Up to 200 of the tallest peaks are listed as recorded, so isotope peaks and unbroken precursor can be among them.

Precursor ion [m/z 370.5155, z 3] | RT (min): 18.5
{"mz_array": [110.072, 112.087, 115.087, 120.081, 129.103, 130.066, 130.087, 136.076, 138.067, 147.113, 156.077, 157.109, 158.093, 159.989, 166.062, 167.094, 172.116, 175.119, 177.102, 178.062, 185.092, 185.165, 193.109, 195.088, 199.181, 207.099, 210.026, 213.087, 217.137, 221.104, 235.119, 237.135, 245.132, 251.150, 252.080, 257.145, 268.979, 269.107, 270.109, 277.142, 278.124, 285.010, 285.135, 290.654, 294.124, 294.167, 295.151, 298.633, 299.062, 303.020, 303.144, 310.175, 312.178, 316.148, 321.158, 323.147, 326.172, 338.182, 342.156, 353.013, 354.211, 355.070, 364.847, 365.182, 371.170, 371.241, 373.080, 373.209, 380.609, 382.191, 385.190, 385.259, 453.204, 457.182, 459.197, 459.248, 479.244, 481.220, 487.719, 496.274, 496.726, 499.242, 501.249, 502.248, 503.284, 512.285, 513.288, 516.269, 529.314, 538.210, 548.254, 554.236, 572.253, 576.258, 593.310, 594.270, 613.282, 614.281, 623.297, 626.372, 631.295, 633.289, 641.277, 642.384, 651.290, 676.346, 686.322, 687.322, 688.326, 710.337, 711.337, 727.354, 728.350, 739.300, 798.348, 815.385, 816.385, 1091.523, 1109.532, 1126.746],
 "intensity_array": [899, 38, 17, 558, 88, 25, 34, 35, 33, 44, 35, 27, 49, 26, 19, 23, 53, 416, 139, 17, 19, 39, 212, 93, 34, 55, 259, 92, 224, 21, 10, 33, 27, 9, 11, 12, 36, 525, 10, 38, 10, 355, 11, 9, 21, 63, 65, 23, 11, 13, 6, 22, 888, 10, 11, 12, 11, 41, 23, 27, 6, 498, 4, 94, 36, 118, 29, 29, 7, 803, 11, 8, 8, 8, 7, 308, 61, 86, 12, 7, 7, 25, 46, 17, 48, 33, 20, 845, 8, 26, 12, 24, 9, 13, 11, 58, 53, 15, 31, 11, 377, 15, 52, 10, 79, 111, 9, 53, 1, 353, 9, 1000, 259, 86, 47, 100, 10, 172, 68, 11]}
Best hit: HMLPN[Deamidated]GFHR (confidence 0.99)
Mods: deamidation on N5; Monoisotopic mass: 1108.5236 Da; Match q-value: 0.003; Source protein: Ribosomal protein L32, putative (ACA1_334790, L8GXK0); Residues: 66-74; Order taken from the database: H1-M2
Fragment ions: 175.119 y1 +R | 312.178 y2 +H | 459.248 y3 +F | 516.269 y4 +G | 631.295 y5 +N[Deamidated] | 316.148 y5^2+ | 269.107 b2 +HM | 382.191 b3 +L | 479.244 b4 +P | 594.270 b5 +N[Deamidated] | 651.290 b6 +G | 157.109 y1-H2O | 158.093 y1-NH3 | 294.167 y2-H2O | 295.151 y2-NH3 | 499.242 y4-NH3 | 576.258 b5-H2O | 623.297 a6 | 1109.532 parent | 185.092 internal-PN[Deamidated]-CO | 213.087 internal-PN[Deamidated] | 217.137 internal-ML-CO | 245.132 internal-ML | 270.109 internal-PN[Deamidated]G | 285.135 internal-FH | 326.172 internal-LPN[Deamidated] | 342.156 internal-GFH | 457.182 internal-N[Deamidated]GFH | 554.236 internal-PN[Deamidated]GFH | 110.072 immonium H | 112.087 immonium R-NH3 | 120.081 immonium F

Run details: The biological material was derived from Acanthamoeba castellanii str. Neff. Experimental condition: strain: Neff; material: purified mature cyst walls. Peptides were generated by digestion with trypsin.